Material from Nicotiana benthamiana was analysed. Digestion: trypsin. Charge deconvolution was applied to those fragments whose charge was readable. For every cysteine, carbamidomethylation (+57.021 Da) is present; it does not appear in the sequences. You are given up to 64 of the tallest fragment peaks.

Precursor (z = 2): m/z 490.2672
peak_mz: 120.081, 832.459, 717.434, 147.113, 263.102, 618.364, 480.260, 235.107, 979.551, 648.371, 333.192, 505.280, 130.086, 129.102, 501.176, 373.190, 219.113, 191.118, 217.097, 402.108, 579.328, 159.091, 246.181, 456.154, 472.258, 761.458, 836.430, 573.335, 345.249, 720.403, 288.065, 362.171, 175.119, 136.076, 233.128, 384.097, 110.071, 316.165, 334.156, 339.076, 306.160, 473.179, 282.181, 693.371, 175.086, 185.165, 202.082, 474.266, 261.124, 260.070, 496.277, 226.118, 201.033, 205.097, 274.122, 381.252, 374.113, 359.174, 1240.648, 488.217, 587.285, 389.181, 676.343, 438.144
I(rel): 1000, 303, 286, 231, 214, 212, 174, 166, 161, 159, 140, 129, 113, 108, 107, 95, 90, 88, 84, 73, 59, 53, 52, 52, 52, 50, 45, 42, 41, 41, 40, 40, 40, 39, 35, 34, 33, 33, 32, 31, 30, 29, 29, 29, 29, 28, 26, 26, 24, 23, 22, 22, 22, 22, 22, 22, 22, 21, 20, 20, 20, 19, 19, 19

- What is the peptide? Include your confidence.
  FDVLCVVK, probability 0.99

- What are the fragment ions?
  y1 = 147.113; y2 = 246.181; y3 = 345.249; y4 = 505.280; y5 = 618.364; y6 = 717.434; y7 = 832.459; b2 = 263.102; b3 = 362.171; y1-18 = 129.102; y1-17 = 130.086; a2 = 235.107; int(LC) = 274.122; int(CVV) = 359.174; int(VLC) = 373.190; int(VLCV) = 472.258; int(DVLC) = 488.217; imm(F) = 120.081

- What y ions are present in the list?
  y1, y2, y3, y4, y5, y6 and y7.

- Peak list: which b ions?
  b2 and b3.

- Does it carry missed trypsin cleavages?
  The peptide contains none.

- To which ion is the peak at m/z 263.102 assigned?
  The identity of the m/z 263.102 peak is b2: the first 2 residues (FD), charge 1+.